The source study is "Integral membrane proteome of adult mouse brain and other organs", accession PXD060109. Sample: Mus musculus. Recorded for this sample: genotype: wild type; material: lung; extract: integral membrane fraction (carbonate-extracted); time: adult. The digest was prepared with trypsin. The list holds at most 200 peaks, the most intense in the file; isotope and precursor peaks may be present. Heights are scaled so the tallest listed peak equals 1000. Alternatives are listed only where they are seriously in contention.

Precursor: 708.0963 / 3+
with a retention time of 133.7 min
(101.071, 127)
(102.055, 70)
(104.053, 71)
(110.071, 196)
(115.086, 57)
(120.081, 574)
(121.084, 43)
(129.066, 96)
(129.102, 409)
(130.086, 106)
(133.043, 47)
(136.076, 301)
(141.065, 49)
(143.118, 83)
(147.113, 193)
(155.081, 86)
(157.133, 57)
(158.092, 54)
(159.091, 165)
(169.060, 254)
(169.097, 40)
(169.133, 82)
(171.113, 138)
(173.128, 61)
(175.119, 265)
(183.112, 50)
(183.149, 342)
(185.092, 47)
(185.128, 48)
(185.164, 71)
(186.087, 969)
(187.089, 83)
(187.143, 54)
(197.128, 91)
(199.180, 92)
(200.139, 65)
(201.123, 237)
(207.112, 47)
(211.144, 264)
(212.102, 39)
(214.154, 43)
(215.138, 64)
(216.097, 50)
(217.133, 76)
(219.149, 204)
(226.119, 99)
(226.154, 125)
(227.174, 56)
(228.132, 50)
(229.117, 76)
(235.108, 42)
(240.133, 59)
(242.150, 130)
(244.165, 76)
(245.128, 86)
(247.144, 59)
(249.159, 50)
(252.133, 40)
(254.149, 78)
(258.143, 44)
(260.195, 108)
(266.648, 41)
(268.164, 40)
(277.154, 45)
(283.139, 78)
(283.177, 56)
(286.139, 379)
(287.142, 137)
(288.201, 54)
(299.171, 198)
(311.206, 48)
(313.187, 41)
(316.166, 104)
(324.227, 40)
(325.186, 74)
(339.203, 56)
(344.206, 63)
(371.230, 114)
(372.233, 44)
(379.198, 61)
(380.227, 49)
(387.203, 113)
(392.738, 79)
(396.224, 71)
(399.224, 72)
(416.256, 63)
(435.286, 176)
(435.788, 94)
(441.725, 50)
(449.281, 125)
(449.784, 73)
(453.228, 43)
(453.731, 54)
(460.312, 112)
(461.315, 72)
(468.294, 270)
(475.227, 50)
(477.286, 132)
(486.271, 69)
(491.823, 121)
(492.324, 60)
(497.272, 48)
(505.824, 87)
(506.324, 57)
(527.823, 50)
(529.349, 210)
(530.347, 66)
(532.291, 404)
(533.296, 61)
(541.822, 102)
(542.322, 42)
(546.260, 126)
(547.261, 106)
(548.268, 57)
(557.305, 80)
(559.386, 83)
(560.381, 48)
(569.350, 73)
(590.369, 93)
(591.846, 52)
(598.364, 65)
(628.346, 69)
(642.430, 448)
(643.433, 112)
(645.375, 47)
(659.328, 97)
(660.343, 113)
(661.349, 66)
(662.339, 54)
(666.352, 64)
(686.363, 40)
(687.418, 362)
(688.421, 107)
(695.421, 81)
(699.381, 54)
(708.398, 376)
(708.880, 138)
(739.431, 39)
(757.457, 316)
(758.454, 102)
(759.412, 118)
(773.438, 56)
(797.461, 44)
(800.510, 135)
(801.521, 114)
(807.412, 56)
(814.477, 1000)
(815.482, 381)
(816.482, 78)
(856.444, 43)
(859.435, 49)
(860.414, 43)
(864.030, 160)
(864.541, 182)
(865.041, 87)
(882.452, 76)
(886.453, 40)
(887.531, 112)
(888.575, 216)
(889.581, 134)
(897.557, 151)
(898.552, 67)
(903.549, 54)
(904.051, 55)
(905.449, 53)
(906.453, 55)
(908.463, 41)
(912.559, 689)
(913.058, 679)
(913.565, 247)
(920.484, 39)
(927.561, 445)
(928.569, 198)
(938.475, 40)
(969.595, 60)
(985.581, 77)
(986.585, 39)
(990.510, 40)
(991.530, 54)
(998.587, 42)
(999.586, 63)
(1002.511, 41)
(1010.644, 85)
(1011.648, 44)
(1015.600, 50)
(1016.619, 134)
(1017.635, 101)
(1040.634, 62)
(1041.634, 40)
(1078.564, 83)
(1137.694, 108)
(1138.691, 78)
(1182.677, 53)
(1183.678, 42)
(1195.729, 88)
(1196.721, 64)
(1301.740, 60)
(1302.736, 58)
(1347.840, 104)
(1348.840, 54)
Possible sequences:
1) GQLPPGPKPLPILGN(deam)LLQLR - firm
Mods: deamidation on N15
Chemical formula: C99H168N26O25
Calculated mass: 2121.2674 Da
Bonds covered: 13 of 19
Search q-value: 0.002
From protein: Cytochrome P450 2F2 (Cyp2f2, P33267)
Location: 28-47
Measured neutral mass: 2121.267 Da
Order taken from the database: G1-Q2, P5-K8, P9-L10, L17-Q18
Annotation:
mz,ion
101.071,imm(Q)
158.092,a2+
169.060,b2-NH3+
175.119,y1+
186.087,b2+
187.089,b2+ 13C
252.133,PPG internal
283.177,GPK internal
286.139,LGN(deam) internal
287.142,LGN(deam) internal 13C
288.201,y2+
299.171,b3+
324.227,LPI internal
339.203,QLP internal
379.198,b4-NH3+
380.227,PGPK internal
396.224,b4+
399.224,ILGN(deam) internal
529.349,y4+
530.347,y4+ 13C
532.291,b6-H2O+
533.296,b6-H2O+ 13C
541.822,b11++
542.322,b11++ 13C
569.350,y10++
590.369,PGPKPL internal
598.364,b12++
642.430,y5+
643.433,y5+ 13C
757.457,y6+
758.454,y6+ 13C
814.477,y7+
815.482,y7+ 13C
816.482,y7+ 13C2
864.030,y16++
912.559,y17++
913.058,y17++ 13C
913.565,y17++ 13C2
927.561,y8+
928.569,y8+ 13C
985.581,b10+
986.585,b10+ 13C
1137.694,y10+
1138.691,y10+ 13C
1195.729,b12+
1347.840,y12+
1348.840,y12+ 13C